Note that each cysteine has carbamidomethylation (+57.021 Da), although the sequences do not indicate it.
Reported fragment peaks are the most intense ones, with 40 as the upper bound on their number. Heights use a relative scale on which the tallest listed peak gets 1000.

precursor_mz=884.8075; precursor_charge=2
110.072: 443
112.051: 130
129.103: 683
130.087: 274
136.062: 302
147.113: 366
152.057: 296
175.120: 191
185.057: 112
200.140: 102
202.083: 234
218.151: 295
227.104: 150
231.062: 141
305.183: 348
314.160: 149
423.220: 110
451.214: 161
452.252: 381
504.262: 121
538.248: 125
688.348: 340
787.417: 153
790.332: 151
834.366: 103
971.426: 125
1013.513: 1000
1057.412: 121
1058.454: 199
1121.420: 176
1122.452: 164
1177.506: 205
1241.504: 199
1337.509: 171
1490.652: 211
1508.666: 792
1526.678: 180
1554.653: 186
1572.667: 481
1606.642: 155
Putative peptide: MS(ph)LHSHDS(ph)M(ox)DFSAK, good
Modified residues: phosphorylation on S2, phosphorylation on S8 and oxidation on M9
Error: -1.7 ppm
Explained intensity: 34%
Bonds covered: 4 of 13
Measured neutral mass: 1767.600 Da
Order taken from the database: M1-D10
Assigned peaks:
110.072: 443 <immonium H>
112.051: 130 <n/a>
129.103: 683 <y1-H2O>
130.087: 274 <y1-NH3>
136.062: 302 <n/a>
147.113: 366 <y1>
152.057: 296 <n/a>
175.120: 191 <n/a>
185.057: 112 <n/a>
200.140: 102 <y2-H2O>
202.083: 234 <n/a>
218.151: 295 <y2>
227.104: 150 <n/a>
231.062: 141 <n/a>
305.183: 348 <y3>
314.160: 149 <n/a>
423.220: 110 <n/a>
451.214: 161 <b4-H3PO4>
452.252: 381 <y4>
504.262: 121 <n/a>
538.248: 125 <b5-H3PO4>
688.348: 340 <n/a>
787.417: 153 <n/a>
790.332: 151 <b7-H3PO4>
834.366: 103 <n/a>
971.426: 125 <n/a>
1013.513: 1000 <n/a>
1057.412: 121 <n/a>
1058.454: 199 <n/a>
1121.420: 176 <n/a>
1122.452: 164 <y10-H3PO4>
1177.506: 205 <n/a>
1241.504: 199 <n/a>
1337.509: 171 <n/a>
1490.652: 211 <n/a>
1508.666: 792 <n/a>
1526.678: 180 <n/a>
1554.653: 186 <n/a>
1572.667: 481 <n/a>
1606.642: 155 <n/a>

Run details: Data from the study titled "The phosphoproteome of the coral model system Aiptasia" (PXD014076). Sample: Exaiptasia diaphana. Sample conditions: material: whole anemones; extract: TiO2 phosphopeptide enrichment after high pH fractionation. Digestion enzyme: trypsin. These are deconvoluted peaks, so an ion of higher charge, the precursor included, can appear at its 1+ m/z.